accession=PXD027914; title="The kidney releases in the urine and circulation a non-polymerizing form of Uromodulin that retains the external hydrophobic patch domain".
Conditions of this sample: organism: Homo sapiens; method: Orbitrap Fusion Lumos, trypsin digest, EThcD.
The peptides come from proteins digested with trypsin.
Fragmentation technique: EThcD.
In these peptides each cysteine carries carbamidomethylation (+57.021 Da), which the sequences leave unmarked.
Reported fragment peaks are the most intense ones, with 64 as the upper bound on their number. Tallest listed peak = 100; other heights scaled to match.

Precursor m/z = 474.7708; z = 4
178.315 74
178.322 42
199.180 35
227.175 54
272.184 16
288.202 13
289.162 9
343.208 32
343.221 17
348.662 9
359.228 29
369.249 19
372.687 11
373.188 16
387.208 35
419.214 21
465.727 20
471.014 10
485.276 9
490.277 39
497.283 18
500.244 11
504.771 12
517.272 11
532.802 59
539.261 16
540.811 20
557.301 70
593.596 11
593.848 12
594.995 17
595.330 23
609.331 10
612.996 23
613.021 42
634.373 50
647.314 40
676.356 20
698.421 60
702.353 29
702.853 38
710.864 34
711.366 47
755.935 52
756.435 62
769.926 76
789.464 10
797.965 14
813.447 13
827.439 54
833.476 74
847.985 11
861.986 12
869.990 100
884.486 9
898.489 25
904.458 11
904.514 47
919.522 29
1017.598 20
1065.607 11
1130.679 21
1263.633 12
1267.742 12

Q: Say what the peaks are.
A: 199.18 -> a2+; 227.18 -> b2+; 272.18 -> z2+; 288.20 -> y2+; 359.23 -> c3+; 387.21 -> z3+; 485.28 -> y12+++; 497.28 -> z8++; 500.24 -> y4-H2O+; 532.80 -> z9++; 540.81 -> y9++; 557.30 -> y14+++; 595.00 -> y15+++; 595.33 -> y15+++ iso1; 634.37 -> c11++; 698.42 -> c12++; 755.94 -> c13++; 756.44 -> c13++ iso1; 769.93 -> z13++; 813.45 -> c14++; 827.44 -> z14++; 833.48 -> c7+; 869.99 -> c15++; 904.51 -> c8+; 1017.60 -> c9+; 1065.61 -> z9+H+; 1130.68 -> c10+; 1267.74 -> c11+

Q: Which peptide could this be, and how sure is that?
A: LLDTPLYALLHKDDIR
Chance of being right: 0.99

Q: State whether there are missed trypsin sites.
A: The enzyme failed to cut after K12, giving a count of 1.

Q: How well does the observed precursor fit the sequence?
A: The theoretical m/z is 474.7702, which gives an error of +1.3 ppm.

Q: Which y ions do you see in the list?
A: y2, y9, y12, y14 and y15.